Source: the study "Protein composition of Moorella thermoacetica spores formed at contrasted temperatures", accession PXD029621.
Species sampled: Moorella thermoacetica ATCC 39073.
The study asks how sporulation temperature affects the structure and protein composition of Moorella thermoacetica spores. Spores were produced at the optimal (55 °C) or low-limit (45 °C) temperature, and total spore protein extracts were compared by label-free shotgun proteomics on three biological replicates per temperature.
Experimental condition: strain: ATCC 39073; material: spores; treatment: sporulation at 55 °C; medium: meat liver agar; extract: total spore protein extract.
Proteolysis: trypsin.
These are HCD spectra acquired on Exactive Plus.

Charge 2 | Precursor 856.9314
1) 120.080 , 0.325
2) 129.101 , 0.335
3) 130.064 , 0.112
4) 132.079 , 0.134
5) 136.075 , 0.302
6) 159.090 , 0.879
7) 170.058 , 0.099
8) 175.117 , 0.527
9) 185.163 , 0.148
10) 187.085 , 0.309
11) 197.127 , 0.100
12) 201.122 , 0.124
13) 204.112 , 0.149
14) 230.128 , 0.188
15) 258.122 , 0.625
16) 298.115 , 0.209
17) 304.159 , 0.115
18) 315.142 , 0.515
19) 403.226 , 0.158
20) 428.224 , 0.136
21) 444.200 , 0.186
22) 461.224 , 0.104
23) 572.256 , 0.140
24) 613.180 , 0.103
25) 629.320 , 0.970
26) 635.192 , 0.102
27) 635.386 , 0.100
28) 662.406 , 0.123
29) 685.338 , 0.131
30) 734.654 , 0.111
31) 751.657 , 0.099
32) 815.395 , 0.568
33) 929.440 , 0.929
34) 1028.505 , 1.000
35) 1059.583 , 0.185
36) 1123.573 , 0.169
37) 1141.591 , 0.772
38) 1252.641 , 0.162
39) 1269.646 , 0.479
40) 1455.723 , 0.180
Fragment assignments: 175.12: y1 +R, 304.16: y2 +E, 403.23: y3 +V, 629.32: y5 +PE, 815.40: y6 +W, 929.44: y7 +N, 1028.51: y8 +V, 1141.59: y9 +L, 1269.65: y10 +Q, 1455.72: y11 +W, 258.12: b2 +AW, 444.20: b3 +W, 572.26: b4 +Q, 685.34: b5 +L, 1123.57: y9-H2O, 230.13: a2, 315.14: int WQ, 428.22: int WQL, 159.09: Imm-W
Peptide call: AWWQLVNWPEVER
Conf.: confident, 99%
Precursor error: +0.7 ppm
Intensity explained: 72%
Backbone bonds with an ion: 10 of 12
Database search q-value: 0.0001
Precursor neutral mass: 1711.848 Da